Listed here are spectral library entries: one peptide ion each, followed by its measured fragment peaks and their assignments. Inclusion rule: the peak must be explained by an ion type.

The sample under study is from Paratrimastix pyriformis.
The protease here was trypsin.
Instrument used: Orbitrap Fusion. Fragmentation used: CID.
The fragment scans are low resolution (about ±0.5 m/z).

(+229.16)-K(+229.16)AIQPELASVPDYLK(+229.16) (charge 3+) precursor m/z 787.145
376.3 : 13 y1, 450.5 : 11 b4(2+), 563.4 : 9 b6(2+), 620.3 : 16 b7(2+), 652.4 : 19 y3
655.6 : 45 b8(2+), 690.0 : 33 b9-18(2+), 699.3 : 31 b9(2+), 748.7 : 64 b10(2+), 771.5 : 16 b3
854.4 : 11 b12(2+), 864.5 : 100 y5, 899.7 : 6 b4, 1050.7 : 12 y7
Probability correct: 99%

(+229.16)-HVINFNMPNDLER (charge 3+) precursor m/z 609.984
347.5 : 21 b4(2+), 367.3 : 4 b1, 372.3 : 23 y6(2+), 417.4 : 3 y3, 421.0 : 22 b5(2+)
437.9 : 11 y7(2+), 466.3 : 8 b2, 478.0 : 100 b6(2+), 532.4 : 3 y4, 543.5 : 100 b7(2+)
579.3 : 16 b3, 580.4 : 5 b3 13C, 646.0 : 8 y5, 693.4 : 10 b4, 694.5 : 3 b4 13C
743.3 : 79 y6, 744.5 : 43 y6 13C, 840.4 : 3 b5, 874.4 : 12 y7, 875.5 : 7 y7 13C
954.5 : 4 b6, 955.6 : 3 b6 13C, 988.5 : 9 y8, 989.6 : 7 y8 13C, 1085.6 : 7 b7
1086.7 : 6 b7 13C
Probability correct: 99%

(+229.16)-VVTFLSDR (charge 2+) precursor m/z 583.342
175.2 : 30 y1, 273.2 : 5 y2-17, 301.3 : 14 a1, 329.4 : 36 b1, 360.1 : 13 y3-17
428.3 : 18 b2, 473.3 : 5 y4-17, 490.2 : 5 y4, 511.3 : 6 b3-18, 529.3 : 14 b3
530.5 : 5 b3 13C, 574.3 : 62 precursor-18(2+), 637.3 : 9 y5, 638.3 : 5 y5 13C, 658.3 : 6 b4-18
676.4 : 32 b4, 677.3 : 4 b4 13C, 738.4 : 22 y6, 789.5 : 35 b5, 837.4 : 59 y7
838.6 : 10 y7 13C, 876.8 : 18 b6, 973.6 : 5 b7-18, 991.7 : 100 b7
Probability correct: 99%

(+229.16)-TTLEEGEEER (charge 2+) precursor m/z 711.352
286.2 : 4 y2-18, 287.3 : 10 y2-17, 303.2 : 6 a1, 304.2 : 54 y2, 331.3 : 14 b1
404.4 : 4 a2, 414.3 : 3 b2-18, 432.3 : 13 b2, 433.2 : 30 y3, 517.4 : 5 a3
527.3 : 5 b3-18, 545.3 : 22 b3 or y4-17, 619.3 : 64 y5, 620.4 : 6 y5 13C, 646.4 : 6 a4
674.5 : 68 b4, 702.4 : 78 precursor-18(2+), 730.3 : 8 y6-18, 748.4 : 39 y6, 775.4 : 9 a5
803.5 : 68 b5, 804.6 : 4 b5 13C, 859.4 : 5 y7-18, 860.4 : 16 b6 or y7-17, 877.4 : 21 y7
961.6 : 8 a7, 971.5 : 3 b7-18, 989.6 : 63 b7, 1090.6 : 8 a8, 1091.6 : 40 y9
1092.5 : 6 y9 13C, 1118.7 : 100 b8, 1219.7 : 4 a9, 1229.7 : 3 b9-18, 1247.7 : 40 b9
1248.7 : 6 b9 13C
Probability correct: 99%

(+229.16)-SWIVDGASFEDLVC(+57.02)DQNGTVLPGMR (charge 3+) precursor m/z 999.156
460.2 : 92 y4, 461.3 : 21 y4 13C, 503.3 : 6 b2, 556.2 : 4 y5-17, 573.3 : 100 y5
574.3 : 26 y5 13C, 616.4 : 8 b3, 617.4 : 3 b3 13C, 773.6 : 5 y7, 825.0 : 6 b13(2+)
958.5 : 16 b7, 959.5 : 5 b7 13C, 1045.5 : 4 b8, 1162.6 : 6 b19(2+), 1192.8 : 5 b9
1260.1 : 27 b21-18(2+) or b21-17(2+), 1321.8 : 5 b10, 1322.8 : 3 b10 13C, 1347.7 : 7 y12, 1348.7 : 5 y12 13C
1436.7 : 3 b11, 1648.9 : 18 b13, 1649.9 : 19 b13 13C
Probability correct: 99%